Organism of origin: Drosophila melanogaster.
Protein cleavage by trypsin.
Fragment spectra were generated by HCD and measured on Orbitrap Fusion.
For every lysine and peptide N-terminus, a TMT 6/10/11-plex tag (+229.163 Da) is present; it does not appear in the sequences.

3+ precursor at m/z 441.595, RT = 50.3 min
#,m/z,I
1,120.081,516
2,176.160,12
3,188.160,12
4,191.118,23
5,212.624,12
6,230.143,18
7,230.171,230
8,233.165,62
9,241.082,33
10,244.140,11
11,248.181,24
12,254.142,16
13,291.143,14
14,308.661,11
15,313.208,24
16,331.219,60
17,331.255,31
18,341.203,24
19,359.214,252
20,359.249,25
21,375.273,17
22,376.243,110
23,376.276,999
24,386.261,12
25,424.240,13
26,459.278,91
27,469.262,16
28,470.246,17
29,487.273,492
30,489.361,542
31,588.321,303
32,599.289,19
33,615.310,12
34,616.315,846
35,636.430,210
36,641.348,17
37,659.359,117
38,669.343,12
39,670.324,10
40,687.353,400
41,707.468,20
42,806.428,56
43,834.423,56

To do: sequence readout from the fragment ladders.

The neutral mass calculated from the precursor m/z 441.595 and charge 3+ is 1321.763 Da.

Reading from the C-terminal end, the y series starts at water plus a proton (19.018):
y1 376.276: +357.258 = K(+229.16)
y2 489.361: +113.085 = L/I
y3 636.430: +147.069 = F
y4 707.468: +71.038 = A
Mass difference, last y ion to MH+: 615.30 = residues not identified by this step

With a proton (1.007) as the starting point, the b ladder from the N-terminus reads:
b1 359.214: +358.207 = E with the terminal +229.16
b2 487.273: +128.059 = Q
b3 616.315: +129.042 = E
b4 687.353: +71.038 = A
b5 834.423: +147.070 = F
How far from the last b ion to MH+ minus water? 470.34 = tentatively K(+229.16) + L/I, order unknown

The peptide assignment is EQEAFIK, for which the calculated mass is 1321.765 Da. The masses do not tell L from I, so that choice is not read from the ladders.

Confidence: 0.99
Peak assignments:
Imm-F: 120.081
tag ion: 230.171
a1: 331.219
b1: 359.214
y1-NH3: 359.249
y1: 376.276
a2: 459.278
b2-H2O: 469.262
b2-NH3: 470.246
b2: 487.273
y2: 489.361
a3: 588.321
b3-NH3: 599.289
b3: 616.315
y3: 636.430
a4: 659.359
b4-H2O: 669.343
b4-NH3: 670.324
b4: 687.353
y4: 707.468
a5: 806.428
b5: 834.423